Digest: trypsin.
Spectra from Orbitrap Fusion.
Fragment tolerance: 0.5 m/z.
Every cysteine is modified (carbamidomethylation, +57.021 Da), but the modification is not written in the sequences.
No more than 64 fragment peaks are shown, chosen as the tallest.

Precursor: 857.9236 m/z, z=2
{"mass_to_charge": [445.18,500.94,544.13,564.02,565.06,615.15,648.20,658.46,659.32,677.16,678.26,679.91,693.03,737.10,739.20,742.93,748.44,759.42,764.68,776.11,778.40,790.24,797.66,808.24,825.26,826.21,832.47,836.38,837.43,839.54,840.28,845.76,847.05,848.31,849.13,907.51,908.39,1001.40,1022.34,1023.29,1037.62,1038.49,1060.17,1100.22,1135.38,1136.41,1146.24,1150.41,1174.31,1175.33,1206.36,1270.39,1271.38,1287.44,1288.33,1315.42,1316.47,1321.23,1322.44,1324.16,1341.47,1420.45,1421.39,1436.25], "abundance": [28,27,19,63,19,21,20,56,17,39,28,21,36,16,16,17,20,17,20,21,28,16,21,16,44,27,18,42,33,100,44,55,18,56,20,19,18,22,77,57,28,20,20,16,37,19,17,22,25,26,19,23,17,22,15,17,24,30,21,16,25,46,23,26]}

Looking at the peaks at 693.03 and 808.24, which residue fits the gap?
The distance between the peaks is 115.21, which fits the residue mass of aspartate (D), 115.03.

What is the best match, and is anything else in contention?
FM(ox)VDAIDEYAVGQLK [99%]

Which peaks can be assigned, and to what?
1022.34: y9, 1023.29: y9 isotope, 1420.45: y13, 1135.38: y10, 693.03: b6, 1321.23: y12, 445.18: y4, 778.40: y7, 1421.39: y13 isotope, 1270.39: b11, 615.15: y6, 1136.41: y10 isotope, 1206.36: y11, 907.51: y8, 544.13: y5, 1271.38: b11 isotope, 790.24: b7-H2O, 808.24: b7, 1100.22: b9

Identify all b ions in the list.
b6, b7, b9 and b11.

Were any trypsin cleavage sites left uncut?
No missed sites.